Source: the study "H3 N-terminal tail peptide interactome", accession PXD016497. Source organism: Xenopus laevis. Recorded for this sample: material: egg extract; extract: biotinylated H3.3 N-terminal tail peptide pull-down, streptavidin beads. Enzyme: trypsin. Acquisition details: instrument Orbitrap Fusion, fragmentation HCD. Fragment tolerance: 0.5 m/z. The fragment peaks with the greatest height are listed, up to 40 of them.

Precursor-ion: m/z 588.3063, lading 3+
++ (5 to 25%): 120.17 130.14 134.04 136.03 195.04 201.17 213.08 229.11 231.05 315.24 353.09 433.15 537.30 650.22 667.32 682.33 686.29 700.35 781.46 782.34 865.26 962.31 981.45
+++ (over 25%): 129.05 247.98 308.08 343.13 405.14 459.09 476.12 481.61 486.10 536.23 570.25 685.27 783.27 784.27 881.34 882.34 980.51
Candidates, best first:
  AKPSSVDPVVPPIPMND [98%]
Chemical formula: C78H127N19O25S; Backbone bonds with an ion: 9 of 16; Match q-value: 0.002; Organism: Xenopus laevis; Neutral mass: 1761.897 Da; Cleavage: one end was not made by the enzyme; Residues the ladder does not order: A1-V6, P12-I13, P14-M15
Ion assignments:
783.27: y7
881.34: b9
476.12: y4
570.25: b6
685.27: b7
980.51: b10
784.27: y7 iso1
459.09: y4-17
247.98: y2
343.13: b7(2+)
686.29: y6
782.34: b8
231.05: y2-17
667.32: b7-18
134.04: y1